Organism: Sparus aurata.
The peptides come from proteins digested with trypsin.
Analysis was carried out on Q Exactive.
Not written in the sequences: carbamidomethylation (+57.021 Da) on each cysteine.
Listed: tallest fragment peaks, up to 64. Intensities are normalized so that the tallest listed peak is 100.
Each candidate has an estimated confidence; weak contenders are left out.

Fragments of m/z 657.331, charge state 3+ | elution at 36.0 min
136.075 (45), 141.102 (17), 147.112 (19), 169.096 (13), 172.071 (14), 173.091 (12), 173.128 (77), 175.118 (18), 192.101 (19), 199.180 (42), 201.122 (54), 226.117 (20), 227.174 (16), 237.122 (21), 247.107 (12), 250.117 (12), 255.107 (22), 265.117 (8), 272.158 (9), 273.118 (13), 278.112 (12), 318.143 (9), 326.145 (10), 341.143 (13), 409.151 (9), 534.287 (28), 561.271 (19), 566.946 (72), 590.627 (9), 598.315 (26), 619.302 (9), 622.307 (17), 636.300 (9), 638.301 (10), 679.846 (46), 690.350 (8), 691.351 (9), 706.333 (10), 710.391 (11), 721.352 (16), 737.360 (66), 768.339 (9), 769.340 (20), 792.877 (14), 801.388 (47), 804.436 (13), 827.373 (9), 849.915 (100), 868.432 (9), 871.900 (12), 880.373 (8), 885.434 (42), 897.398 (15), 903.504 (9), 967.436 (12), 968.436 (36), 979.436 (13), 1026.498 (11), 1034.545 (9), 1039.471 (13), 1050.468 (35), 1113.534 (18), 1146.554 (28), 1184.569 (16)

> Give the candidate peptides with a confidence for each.
SIAPQDYQGGSRPVGGGAPR
Match probability: 0.99

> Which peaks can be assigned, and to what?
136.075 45 Imm-Y
141.102 17 int(AP-CO)
147.112 19 ?
169.096 13 int(AP)
172.071 14 int(GGG)
173.091 12 ?
173.128 77 a2
175.118 18 y1
192.101 19 ?
199.180 42 ?
201.122 54 b2
226.117 20 int(PQ)
227.174 16 ?
237.122 21 ?
247.107 12 ?
250.117 12 ?
255.107 22 ?
265.117 8 ?
272.158 9 b3
273.118 13 ?
278.112 12 ?
318.143 9 ?
326.145 10 ?
341.143 13 int(PQD)
409.151 9 ?
534.287 28 y12^2
561.271 19 ?
566.946 72 y17^3
590.627 9 y18^3
598.315 26 y13^2
619.302 9 ?
622.307 17 ?
636.300 9 ?
638.301 10 ?
679.846 46 y14^2
690.350 8 ?
691.351 9 ?
706.333 10 ?
710.391 11 y8
721.352 16 ?
737.360 66 y15^2
768.339 9 ?
769.340 20 ?
792.877 14 y16-NH3^2
801.388 47 y16^2
804.436 13 ?
827.373 9 ?
849.915 100 b18^2
868.432 9 ?
871.900 12 ?
880.373 8 ?
885.434 42 y18^2
897.398 15 ?
903.504 9 ?
967.436 12 ?
968.436 36 ?
979.436 13 ?
1026.498 11 ?
1034.545 9 ?
1039.471 13 ?
1050.468 35 ?
1113.534 18 ?
1146.554 28 ?
1184.569 16 ?